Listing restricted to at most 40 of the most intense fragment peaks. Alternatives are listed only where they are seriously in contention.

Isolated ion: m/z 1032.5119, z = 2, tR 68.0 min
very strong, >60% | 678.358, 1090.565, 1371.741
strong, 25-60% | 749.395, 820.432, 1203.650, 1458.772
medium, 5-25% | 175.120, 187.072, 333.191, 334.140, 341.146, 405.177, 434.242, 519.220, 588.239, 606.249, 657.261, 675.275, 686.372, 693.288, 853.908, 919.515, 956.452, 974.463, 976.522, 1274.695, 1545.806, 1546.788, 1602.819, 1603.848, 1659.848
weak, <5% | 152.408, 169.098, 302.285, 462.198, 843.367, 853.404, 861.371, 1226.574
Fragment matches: 175.120 = y1; 333.191 = y3; 678.358 = y6; 749.395 = y7; 820.432 = y8; 976.522 = y10; 1090.565 = y12; 1203.650 = y13; 1274.695 = y14; 1371.741 = y15; 686.372 = y15++; 1458.772 = y16; 1545.806 = y17; 1602.819 = y18; 1659.848 = y19; 187.072 = b2; 334.140 = b3; 405.177 = b4; 462.198 = b5; 519.220 = b6; 606.249 = b7; 693.288 = b8; 861.371 = b10; 974.463 = b11; 588.239 = b7-H2O; 675.275 = b8-H2O; 843.367 = b10-H2O; 956.452 = b11-H2O; 1226.574 = b15-H2O; 169.098 = internal PA
Leading candidate: GEFAGGSSPALGGGVAAPFTGTR [99%]
Modifications: none
Theoretical neutral mass: 2063.0072 Da
Mass error: +1.0 ppm
Backbone bonds with an ion: 16 of 22
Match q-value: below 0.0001
Organism: Ectocarpus siliculosus
Measured neutral mass: 2063.009 Da
Order taken from the database: G1-E2, G14-V15, P18-T20, G21-T22

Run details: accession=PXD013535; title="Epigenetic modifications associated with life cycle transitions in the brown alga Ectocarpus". The origin of the sample is Ectocarpus siliculosus. Conditions of this sample: strain: Ec32; material: histones from isolated nuclei; extract: acid-extracted histones, SDS-PAGE gel band, protease digest. The proteins were cleaved with trypsin. How were the spectra acquired? On Q Exactive HF-X, using HCD.